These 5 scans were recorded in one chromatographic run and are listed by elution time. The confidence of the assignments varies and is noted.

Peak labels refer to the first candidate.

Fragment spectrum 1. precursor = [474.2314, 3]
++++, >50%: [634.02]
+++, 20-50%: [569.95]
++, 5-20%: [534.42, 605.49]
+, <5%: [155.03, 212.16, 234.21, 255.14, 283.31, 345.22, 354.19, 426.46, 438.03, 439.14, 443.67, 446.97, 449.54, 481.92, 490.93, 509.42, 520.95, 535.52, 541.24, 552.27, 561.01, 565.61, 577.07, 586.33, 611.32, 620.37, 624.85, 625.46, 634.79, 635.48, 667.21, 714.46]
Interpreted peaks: 426.46 y7^2 | 534.42 y9^2 | 569.95 y10^2 | 605.49 y11^2 | 634.02 y12^2 | 212.16 b3 | 283.31 b4 | 481.92 y8-H2O^2 | 561.01 y10-H2O^2 | 624.85 y12-H2O^2 | 255.14 a4
Top candidate: GPGAASEHQQE(-18.01)ISK
Confidence: possible
Also possible: GPGAASE(-18.01)HQQEISK (unlikely); GPGAAS(-18.01)EHQQEISK (unlikely); GPGAASEHQQEIS(-18.01)K (unlikely)

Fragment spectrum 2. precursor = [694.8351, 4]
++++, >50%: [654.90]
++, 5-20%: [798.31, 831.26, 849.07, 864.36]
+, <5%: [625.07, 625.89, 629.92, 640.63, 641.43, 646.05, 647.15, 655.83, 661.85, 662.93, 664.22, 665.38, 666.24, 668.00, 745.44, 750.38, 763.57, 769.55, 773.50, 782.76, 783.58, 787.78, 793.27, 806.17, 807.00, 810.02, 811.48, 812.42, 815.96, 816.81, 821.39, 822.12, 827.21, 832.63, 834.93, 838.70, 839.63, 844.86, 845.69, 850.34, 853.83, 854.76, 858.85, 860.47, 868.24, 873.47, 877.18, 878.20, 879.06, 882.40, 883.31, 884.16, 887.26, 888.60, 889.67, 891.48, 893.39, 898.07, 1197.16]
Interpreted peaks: -
Top candidate: no confident match

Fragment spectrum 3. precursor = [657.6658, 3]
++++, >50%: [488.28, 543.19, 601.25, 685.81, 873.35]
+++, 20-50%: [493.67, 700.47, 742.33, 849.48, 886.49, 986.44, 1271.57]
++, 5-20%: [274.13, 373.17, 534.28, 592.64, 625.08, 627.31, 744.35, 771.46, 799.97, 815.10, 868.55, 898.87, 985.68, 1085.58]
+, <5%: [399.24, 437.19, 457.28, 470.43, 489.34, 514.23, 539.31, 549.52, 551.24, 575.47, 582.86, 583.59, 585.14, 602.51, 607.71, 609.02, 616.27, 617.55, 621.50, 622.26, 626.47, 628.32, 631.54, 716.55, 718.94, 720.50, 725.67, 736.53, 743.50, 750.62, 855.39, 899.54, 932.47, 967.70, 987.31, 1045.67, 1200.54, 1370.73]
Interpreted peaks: 274.13 y2 | 373.17 y3 | 488.28 y4 | 700.47 y6 | 771.46 y7 | 886.49 y8 | 985.68 y9 | 616.27 b5 | 744.35 b7 | 873.35 b8 | 437.19 b8^2 | 986.44 b9 | 1085.58 b10 | 543.19 b10^2 | 1200.54 b11 | 1271.57 b12 | 1370.73 b13 | 685.81 b13^2 | 742.33 b14^2 | 799.97 b15^2 | 849.48 b16^2 | 898.87 b17^2 | 868.55 y8-H2O | 855.39 b8-H2O | 534.28 b10-H2O^2 | 627.31 b12-H2O^2 | 493.67 b9^2 or y9^2 | 601.25 y5 or b11^2 | 489.34 y4 M+1 | 987.31 b9 M+1
Top candidate: (+27.99)-GHYTEGAELVDAVLDVVR
Confidence: likely
Also possible: GHYT(+27.99)EGAELVDAVLDVVR (unlikely)

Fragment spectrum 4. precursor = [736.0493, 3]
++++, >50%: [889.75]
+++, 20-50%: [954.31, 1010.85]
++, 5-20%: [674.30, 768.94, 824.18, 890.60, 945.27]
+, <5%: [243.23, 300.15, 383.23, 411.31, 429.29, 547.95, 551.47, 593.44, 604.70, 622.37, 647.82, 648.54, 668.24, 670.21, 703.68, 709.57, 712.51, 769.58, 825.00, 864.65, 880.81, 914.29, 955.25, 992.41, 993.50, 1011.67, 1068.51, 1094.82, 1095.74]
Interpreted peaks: -
Top candidate: no reliable match

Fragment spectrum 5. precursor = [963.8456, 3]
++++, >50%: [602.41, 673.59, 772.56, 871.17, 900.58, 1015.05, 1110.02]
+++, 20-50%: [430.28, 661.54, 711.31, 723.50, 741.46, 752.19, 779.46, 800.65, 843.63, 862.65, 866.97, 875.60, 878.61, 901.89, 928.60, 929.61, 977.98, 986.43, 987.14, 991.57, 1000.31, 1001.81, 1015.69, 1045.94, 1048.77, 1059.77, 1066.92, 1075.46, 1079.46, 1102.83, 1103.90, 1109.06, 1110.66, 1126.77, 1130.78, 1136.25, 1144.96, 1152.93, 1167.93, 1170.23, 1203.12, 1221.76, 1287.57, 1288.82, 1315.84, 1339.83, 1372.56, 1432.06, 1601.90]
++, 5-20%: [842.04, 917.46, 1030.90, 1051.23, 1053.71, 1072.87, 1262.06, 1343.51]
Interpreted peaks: 430.28 y4 | 602.41 y6 | 673.59 y7 | 772.56 y8 | 843.63 y9 | 900.58 y10 | 1001.81 y11 | 1130.78 y12 | 1288.82 y14 | 1075.46 y22^2 | 741.46 b8 | 1110.66 b11 | 1339.83 b14 | 752.19 b15^2 | 1601.90 b16 | 1059.77 b22^2 | 1109.06 b23^2 | 1144.96 b24^2 | 1287.57 b27^2 | 1372.56 b29^2 | 723.50 b8-H2O | 1015.05 b21-H2O^2 | 1221.76 b26-H2O^2 | 1315.84 y27^2 or b28^2
Top candidate: SGDAPITVQQLGTAYVSAT(+27.99)TGAVATALGLK
Confidence: unlikely
Also possible: SGDAPITVQQLGTAYVS(+27.99)ATTGAVATALGLK (unlikely)

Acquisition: Species in the dataset: Mus musculus and Rattus norvegicus. Sample details: material: brain membrane fraction; treatment: affinity purification with anti-XKR6; method: Orbitrap Elite, CID top10. Protease for the digest: trypsin. Expect fragment mass errors of up to 0.5 m/z.